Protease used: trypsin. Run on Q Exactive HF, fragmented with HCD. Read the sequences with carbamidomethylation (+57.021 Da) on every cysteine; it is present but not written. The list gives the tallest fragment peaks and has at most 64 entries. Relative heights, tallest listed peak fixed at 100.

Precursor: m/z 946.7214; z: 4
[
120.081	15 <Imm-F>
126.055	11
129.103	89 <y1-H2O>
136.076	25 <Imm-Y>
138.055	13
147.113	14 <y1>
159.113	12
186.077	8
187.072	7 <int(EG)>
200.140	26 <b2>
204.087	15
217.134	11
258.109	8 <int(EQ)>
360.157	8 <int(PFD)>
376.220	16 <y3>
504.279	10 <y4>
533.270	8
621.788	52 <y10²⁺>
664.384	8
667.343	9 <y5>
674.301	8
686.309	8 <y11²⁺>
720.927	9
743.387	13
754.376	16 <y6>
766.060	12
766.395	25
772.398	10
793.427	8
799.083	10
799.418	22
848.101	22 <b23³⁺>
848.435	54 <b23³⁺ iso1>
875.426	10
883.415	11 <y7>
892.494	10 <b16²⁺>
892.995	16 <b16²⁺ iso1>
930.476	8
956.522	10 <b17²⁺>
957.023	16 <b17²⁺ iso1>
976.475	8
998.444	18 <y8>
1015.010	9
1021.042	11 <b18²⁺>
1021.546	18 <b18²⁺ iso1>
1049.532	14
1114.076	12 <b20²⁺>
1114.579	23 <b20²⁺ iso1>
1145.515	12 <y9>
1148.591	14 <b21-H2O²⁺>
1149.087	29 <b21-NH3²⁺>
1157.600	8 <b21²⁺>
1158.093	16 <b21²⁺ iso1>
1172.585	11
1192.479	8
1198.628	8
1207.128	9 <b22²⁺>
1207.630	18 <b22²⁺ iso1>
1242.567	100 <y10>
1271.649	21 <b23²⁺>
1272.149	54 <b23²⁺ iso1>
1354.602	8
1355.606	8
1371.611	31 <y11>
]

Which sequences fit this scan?
AKPILTTHEHVVLSEQQEGESVEPFDESYQTQK
Certainty: high

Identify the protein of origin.
Titin-like protein (Bmtitin1, Q8T102), residues 1392 to 1424.